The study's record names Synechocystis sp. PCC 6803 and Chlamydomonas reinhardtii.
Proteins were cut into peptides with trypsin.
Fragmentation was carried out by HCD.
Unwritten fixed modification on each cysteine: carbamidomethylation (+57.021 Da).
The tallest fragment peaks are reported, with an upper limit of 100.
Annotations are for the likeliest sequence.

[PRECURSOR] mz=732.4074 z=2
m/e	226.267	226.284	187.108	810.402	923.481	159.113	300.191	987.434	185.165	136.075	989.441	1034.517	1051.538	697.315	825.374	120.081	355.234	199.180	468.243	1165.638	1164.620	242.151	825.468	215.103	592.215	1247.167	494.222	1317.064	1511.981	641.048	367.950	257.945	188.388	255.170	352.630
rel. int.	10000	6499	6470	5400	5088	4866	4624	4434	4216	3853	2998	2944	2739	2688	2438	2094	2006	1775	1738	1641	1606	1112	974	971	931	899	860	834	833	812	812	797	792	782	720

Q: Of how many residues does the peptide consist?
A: 13 residues in total.

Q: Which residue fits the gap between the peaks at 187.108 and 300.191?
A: The match is leucine or isoleucine (L/I): gap 113.083, residue mass 113.084.

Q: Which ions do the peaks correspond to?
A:
468.24	y4
697.32	y6
810.40	y7
923.48	y8
1051.54	y9
1164.62	y10
187.11	b2
300.19	b3
1034.52	y9-17
159.11	a2
242.15	internal LQ
355.23	internal LLQ
136.08	immonium Y

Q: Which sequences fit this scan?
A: SVLLQLLNDSYAK 99%

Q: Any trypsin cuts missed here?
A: Zero.

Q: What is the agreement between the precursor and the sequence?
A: Compared with the calculated m/z (732.4088), the error amounts to -2.0 ppm.

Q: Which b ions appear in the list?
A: b2 and b3.

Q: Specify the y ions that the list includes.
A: y4, y6, y7, y8, y9 and y10.